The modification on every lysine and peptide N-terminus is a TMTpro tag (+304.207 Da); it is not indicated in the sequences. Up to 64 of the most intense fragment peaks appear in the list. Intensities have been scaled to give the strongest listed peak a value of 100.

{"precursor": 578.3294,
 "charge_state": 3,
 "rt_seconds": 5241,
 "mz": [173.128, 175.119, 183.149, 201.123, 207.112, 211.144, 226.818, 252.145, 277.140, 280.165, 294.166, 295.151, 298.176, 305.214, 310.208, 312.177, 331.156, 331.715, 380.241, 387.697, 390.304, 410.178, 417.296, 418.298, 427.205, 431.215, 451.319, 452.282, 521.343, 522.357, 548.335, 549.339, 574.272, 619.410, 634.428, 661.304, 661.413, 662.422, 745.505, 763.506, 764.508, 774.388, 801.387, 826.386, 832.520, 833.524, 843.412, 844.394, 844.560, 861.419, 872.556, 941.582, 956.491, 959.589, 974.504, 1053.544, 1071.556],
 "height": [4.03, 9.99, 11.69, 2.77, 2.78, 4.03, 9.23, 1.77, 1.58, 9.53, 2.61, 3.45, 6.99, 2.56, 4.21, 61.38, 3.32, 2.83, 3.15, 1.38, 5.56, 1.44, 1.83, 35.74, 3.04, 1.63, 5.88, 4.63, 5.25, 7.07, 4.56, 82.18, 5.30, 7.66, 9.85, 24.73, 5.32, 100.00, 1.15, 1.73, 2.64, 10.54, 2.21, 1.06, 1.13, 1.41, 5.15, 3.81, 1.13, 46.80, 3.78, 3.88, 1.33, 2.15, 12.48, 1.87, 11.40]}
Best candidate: LMLPISLSFDHR
ID confidence: very strong
Molecular formula: C73[13C]7H130N18[15N]2O20S
Error: -0.2 ppm
Share of listed intensity explained: 87%
Backbone bonds with an ion: 11 of 11
Observed mass: 1731.966 Da
Fragment assignments: b3+ 662.422, b2+ 549.339, y2+ 312.177, y7+ 861.419, b1+ 418.298, y5+ 661.304, y8+ 974.504, internal LP-CO 183.149, y9+ 1071.556, y6+ 774.388, y1+ 175.119, a3+ 634.428, internal PIS-H2O 280.165, internal PIS 298.176, a1+ 390.304, y4+ 574.272, a2+ 521.343, y7-H2O+ 843.412, internal IS-CO 173.128, internal LP 211.144, b6-H2O+ 941.582, y7-NH3+ 844.394, b5+ 872.556, y2-NH3+ 295.151, y5++ 331.156, y3+ 427.205, internal IS 201.123, y2-H2O+ 294.166, intact tag 305.214, b6+ 959.589, y9-H2O+ 1053.544, y7++ 431.215, y3-NH3+ 410.178, y6++ 387.697, y8-H2O+ 956.491, a5+ 844.560

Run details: Digestion enzyme: trypsin. Acquisition instrument: Orbitrap Fusion Lumos.